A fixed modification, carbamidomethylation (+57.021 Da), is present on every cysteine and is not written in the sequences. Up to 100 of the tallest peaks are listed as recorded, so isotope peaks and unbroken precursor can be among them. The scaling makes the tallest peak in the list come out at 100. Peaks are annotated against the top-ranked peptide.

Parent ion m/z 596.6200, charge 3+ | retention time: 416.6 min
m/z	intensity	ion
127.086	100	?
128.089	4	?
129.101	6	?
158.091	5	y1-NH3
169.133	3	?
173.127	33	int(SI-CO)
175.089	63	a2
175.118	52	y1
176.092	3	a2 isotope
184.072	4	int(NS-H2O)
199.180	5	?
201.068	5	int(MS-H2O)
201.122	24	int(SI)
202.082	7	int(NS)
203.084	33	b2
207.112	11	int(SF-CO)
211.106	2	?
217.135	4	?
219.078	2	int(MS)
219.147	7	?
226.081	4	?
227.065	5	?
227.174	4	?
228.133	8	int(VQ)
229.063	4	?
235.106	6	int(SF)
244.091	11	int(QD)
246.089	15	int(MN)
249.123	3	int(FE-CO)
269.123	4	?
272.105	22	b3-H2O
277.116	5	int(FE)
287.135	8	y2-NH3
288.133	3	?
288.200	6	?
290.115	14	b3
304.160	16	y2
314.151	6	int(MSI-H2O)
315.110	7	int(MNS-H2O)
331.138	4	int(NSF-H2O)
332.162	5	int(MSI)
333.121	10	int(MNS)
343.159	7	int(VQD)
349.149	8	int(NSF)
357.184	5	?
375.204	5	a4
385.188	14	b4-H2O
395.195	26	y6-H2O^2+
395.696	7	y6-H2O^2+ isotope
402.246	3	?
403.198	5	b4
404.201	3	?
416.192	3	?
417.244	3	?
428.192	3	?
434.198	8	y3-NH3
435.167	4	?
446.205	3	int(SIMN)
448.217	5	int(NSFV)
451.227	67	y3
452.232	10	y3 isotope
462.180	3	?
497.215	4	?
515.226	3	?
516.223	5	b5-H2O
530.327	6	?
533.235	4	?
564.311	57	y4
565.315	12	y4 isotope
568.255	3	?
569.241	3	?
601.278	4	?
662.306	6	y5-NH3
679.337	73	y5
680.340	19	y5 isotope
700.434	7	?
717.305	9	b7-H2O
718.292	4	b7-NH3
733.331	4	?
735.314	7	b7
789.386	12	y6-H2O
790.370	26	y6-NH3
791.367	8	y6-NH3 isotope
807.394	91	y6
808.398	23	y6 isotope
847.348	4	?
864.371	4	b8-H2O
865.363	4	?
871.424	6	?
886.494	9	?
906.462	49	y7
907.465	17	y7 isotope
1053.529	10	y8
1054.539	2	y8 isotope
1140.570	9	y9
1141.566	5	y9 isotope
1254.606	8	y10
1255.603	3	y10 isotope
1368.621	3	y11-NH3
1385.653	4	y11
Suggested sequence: AMSIMNSFVQDIFER
Confidence in the match: 0.99
Other contenders: n/a
Mods: none
Formula: C78H122N20O24S2
Monoisotopic mass: 1786.8382 Da
Mass error: -0.0 ppm
Share of listed intensity explained: 80%
Backbone bonds with an ion: 13 of 14
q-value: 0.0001
Protein: Histone H2B (TRIADDRAFT_27729, B3S2I2)
Position in protein: 57-71
Residues the ladder does not order: A1-M2

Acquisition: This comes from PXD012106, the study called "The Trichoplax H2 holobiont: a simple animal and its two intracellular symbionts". The sample is from Trichoplax sp. H2. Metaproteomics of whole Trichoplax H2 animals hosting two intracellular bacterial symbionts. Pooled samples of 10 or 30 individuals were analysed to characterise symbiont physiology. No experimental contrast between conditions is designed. The sample: material: whole animals. The peptides come from proteins digested with trypsin. Instrument used: Q Exactive. Fragmentation used: HCD.